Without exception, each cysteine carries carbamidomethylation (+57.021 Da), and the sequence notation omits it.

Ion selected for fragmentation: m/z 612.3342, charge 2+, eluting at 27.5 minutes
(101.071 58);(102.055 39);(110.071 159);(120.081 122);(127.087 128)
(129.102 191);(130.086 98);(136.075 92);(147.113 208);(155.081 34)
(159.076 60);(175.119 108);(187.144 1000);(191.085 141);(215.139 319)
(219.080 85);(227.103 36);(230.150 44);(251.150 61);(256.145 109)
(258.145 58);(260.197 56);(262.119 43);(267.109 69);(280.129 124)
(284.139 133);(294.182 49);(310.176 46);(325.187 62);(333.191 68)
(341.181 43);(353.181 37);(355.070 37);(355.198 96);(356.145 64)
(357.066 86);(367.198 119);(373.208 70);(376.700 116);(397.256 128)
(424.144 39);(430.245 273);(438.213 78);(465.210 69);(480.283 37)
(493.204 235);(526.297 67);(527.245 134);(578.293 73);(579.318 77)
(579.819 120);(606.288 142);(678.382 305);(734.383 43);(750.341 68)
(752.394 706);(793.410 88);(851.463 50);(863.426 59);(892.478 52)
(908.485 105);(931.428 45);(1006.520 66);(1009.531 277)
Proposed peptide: TLTGVPEEHIK
Chance of being right: 0.99
Formula: C54H90N14O18
Calculated mass: 1222.6558 Da
Error: -1.6 ppm
Bond coverage: 8 of 10
Taxon: Homo sapiens
Observed mass: 1222.654 Da
Order not shown by the fragments: T1-L2, P6-E7
Ion assignments: {"147.113": "y1", "260.197": "y2", "397.256": "y3", "526.297": "y4", "752.394": "y6", "376.700": "y6++", "851.463": "y7", "908.485": "y8", "1009.531": "y9", "215.139": "b2", "373.208": "b4", "129.102": "y1-H2O", "130.086": "y1-NH3", "734.383": "y6-H2O", "355.198": "b4-H2O", "187.144": "a2", "159.076": "internal-TG", "227.103": "internal-PE", "251.150": "internal-HI", "258.145": "internal-TGV", "267.109": "internal-EH", "356.145": "internal-PEE", "493.204": "internal-PEEH", "606.288": "internal-PEEHI", "102.055": "immonium E", "110.071": "immonium H"}

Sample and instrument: The sample was sourced from Homo sapiens. Recorded for this sample: clinical group: histologically normal; time: adult; material: liver; extract: basic reversed-phase peptide fractionation; method: basic reversed-phase fractionation, LTQ Orbitrap Velos; fraction: 23. Fragmentation was carried out by HCD.